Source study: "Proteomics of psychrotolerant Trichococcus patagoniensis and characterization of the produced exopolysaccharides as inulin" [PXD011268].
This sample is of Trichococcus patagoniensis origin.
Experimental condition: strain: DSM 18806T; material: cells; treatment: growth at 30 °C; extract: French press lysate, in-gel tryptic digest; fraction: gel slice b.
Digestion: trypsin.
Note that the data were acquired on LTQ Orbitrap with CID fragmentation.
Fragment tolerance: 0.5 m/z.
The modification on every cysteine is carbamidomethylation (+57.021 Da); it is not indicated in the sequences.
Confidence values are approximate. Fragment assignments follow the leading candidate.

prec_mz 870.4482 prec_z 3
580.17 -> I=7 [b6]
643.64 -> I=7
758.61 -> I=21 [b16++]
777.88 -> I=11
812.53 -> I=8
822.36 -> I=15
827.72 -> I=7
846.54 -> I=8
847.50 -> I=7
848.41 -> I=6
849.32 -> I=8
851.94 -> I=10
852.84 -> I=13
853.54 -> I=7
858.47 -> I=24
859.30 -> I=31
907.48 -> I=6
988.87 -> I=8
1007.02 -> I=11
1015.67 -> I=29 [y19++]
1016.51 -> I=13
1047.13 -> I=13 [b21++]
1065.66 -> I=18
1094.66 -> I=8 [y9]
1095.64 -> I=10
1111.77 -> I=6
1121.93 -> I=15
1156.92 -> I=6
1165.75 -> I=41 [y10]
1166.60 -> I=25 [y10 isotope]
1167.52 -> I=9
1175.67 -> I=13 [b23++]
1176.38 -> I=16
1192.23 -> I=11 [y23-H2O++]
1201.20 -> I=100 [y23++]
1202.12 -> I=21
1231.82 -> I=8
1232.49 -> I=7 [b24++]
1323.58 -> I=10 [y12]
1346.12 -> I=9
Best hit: AHASNVGIASNLESAAGFLMEKEIK with a sodium ion in place of a proton (+21.982 Da); the site is not settled
Probability: 0.40
Alternatives: anything else (prob. 0.60)
Precursor neutral mass: 2608.323 Da